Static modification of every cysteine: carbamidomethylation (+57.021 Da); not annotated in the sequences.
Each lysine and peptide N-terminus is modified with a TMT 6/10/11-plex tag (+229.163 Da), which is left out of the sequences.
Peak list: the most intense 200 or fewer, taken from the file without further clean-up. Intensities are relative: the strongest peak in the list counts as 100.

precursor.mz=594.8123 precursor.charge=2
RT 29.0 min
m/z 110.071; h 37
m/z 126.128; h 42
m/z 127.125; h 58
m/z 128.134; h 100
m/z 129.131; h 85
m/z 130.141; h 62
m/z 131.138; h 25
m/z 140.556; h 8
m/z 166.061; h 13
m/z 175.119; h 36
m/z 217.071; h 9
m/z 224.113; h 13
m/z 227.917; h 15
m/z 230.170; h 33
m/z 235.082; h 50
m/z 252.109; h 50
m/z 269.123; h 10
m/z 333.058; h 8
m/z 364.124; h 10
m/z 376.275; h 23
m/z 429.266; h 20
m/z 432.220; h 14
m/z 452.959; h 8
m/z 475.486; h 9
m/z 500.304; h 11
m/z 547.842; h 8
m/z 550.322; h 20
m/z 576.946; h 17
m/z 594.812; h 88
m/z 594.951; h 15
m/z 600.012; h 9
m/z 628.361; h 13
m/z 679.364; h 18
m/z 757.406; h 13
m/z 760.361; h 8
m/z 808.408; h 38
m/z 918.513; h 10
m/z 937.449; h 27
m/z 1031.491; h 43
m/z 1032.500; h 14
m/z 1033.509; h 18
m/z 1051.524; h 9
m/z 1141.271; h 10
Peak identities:
y1 +R	175.119
y3 +QE	432.220
y6 +AQE	760.361
b2 +AQ	429.266
b3 +A	500.304
b4 +Q	628.361
b5 +E	757.406
p++	594.812
intact tag	230.170
reporter	126.128
reporter	127.125
reporter	128.134
reporter	129.131
reporter	130.141
reporter	131.138
Assignment: AQAQEQER - 95%
Modified residues: only the fixed ones
Share of listed intensity explained: 54%
Bonds covered: 5 of 7
From protein: Transcription factor E3 (TFE3, P19532)
Protein positions: 123-130
Taxon: Homo sapiens
Residues the ladder does not order: A1-Q2, Q6-E7

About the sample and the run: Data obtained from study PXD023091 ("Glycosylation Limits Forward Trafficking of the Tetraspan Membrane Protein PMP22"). The sample was prepared from Homo sapiens. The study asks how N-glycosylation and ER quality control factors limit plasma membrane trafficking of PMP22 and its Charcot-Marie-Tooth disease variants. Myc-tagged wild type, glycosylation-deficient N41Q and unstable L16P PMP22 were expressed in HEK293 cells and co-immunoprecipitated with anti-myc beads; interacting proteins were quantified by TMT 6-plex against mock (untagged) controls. Conditions of this sample: strain: HEK293; material: cell lysate; treatment: anti-myc co-immunoprecipitation (PMP22 bait); extract: anti-myc immunoprecipitate; method: TMT 6-plex, MudPIT LC-MS/MS. The protease here was trypsin. The technique used to fragment the peptides was HCD.